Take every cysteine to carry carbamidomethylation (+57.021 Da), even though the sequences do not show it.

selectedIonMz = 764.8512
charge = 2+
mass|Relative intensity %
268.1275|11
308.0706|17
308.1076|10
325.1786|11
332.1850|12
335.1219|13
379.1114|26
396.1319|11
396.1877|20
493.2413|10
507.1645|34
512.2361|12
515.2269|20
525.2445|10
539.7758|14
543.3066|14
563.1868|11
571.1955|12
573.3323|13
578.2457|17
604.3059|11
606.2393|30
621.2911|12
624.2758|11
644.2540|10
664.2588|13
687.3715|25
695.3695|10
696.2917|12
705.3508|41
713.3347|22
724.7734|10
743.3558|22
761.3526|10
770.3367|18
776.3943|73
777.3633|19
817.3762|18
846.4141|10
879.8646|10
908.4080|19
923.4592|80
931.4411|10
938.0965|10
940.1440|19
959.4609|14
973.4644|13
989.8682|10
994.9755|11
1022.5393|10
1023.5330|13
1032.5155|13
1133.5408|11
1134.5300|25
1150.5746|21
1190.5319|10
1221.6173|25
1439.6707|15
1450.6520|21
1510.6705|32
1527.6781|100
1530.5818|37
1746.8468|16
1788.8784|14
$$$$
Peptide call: CM(ox)AQVFATGEVSGR [firm, 99%]
Molecular formula: C62H101N19O22S2; Monoisotopic mass: 1527.6810 Da; Explained intensity: 32%; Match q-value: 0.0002; Source protein: Phenylethanolamine N-methyltransferase (Pnmt, P40935); Taxon: Mus musculus; Measured neutral mass: 1527.688 Da
Labelled peaks:
- 923.46: y9
- 776.39: y8
- 705.35: y7
- 507.16: b4
- 606.24: b5
- 379.11: b3
- 1221.62: y12
- 1150.57: y11
- 578.25: a5
- 308.07: b2
- 604.31: y6
- 1133.54: y11-NH3
- 1022.54: y10

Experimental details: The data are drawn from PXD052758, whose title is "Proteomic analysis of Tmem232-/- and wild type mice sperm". The sample was sourced from Mus musculus. Conditions of this sample: material: sperm from caudal epididymis; time: 8 weeks old; multiplexed genotypes: Tmem232 knockout and wild type. enzyme=trypsin. Analysis was carried out on timsTOF Pro. The software merged each recognised isotope cluster into one peak at charge 1.